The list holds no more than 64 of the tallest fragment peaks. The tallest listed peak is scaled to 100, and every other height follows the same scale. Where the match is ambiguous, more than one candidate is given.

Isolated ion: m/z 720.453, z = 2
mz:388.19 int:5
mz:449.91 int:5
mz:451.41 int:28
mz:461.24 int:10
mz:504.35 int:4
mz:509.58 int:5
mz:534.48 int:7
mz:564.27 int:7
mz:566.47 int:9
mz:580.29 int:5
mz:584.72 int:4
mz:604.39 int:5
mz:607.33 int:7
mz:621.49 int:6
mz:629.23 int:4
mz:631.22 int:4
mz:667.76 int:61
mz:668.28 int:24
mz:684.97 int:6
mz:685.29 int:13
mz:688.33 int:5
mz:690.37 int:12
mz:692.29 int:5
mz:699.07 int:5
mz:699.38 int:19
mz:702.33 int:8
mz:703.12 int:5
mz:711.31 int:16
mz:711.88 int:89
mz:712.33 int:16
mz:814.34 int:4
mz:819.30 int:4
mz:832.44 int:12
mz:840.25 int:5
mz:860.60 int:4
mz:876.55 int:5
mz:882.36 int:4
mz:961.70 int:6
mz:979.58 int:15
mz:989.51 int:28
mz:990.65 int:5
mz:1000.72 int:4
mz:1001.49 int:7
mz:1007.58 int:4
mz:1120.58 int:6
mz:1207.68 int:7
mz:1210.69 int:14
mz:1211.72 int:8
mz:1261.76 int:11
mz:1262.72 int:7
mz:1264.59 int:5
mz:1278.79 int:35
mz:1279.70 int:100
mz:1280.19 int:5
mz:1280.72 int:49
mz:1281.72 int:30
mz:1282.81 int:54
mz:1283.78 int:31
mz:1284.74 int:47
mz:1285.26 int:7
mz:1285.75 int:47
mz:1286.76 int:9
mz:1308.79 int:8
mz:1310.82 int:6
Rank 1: (+304.21)-RFPNGIK(+304.21) (probable)
Modified residues: a TMTpro tag on the N-terminus and a TMTpro tag on K7
Chemical formula: C54[13C]14H112N14[15N]4O15
Calculated mass: 1438.8906 Da
Matched intensity: 17%
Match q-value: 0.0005
Order not shown by the fragments: P3-N4
Fragment annotation: {"451.41": "y1", "461.24": "b1", "564.27": "y2", "580.29": "a2", "604.39": "y3-NH3", "621.49": "y3", "688.33": "b3-NH3", "711.31": "precursor-H2O++", "712.33": "precursor-NH3++", "819.30": "b4", "832.44": "y5", "876.55": "b5", "979.58": "y6", "989.51": "b6", "990.65": "b6 iso1"}

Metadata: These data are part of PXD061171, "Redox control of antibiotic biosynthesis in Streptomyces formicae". The specimen is from Streptomyces formicae. Recorded for this sample: material: whole-cell biomass; medium: SFM agar; time: 5 days growth. Digest: trypsin. MS instrument: Orbitrap Eclipse | fragmentation: CID. Fragments were measured at unit resolution, so match them within 0.5 m/z.